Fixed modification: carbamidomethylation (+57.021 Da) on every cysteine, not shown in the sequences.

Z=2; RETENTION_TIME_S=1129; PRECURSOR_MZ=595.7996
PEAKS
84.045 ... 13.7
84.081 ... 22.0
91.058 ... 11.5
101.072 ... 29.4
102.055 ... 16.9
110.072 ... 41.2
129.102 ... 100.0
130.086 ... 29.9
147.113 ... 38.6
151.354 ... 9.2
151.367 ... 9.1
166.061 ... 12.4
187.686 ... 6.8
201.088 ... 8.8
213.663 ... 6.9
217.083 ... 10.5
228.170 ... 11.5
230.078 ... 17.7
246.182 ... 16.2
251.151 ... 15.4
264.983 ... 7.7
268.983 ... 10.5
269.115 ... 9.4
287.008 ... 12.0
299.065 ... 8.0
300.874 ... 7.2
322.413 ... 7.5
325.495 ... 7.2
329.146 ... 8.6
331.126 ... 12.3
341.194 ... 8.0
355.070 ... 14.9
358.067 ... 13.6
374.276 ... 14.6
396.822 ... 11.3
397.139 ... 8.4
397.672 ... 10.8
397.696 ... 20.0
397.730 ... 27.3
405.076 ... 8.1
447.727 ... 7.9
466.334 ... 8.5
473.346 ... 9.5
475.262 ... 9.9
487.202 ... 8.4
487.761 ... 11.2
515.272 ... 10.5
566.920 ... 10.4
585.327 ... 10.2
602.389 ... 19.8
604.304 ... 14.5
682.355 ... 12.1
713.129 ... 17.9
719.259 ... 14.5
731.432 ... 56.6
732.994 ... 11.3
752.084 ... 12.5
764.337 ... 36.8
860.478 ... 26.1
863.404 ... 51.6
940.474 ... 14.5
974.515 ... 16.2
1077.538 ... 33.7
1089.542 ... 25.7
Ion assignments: immonium E-H2O at 84.045; immonium K-NH3 at 84.081; immonium E at 102.055; y1-H2O at 129.102; y1-NH3 at 130.086; y1 at 147.113; b2 at 217.083; y2-H2O at 228.170; y2 at 246.182; b3 at 331.126; y3 at 374.276; y4 at 473.346; EEEV internal at 487.202; y8^2 at 487.761; y5 at 602.389; y6 at 731.432; y7 at 860.478; y8 at 974.515; y9 at 1089.542
Candidate: TN[+0.9840]NEEEVKVK - 99%
Modified residues: deamidation on N2
Chemical formula: C49H83N13O21
Intensity explained: 42%
Bond coverage: 9 of 9
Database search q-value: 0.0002
Protein: Arginine deiminase (arcA, A0AAE6IX00)

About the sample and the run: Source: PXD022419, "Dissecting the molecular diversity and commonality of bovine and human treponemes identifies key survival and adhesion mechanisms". enzyme=trypsin. Note that the instrument was Q Exactive.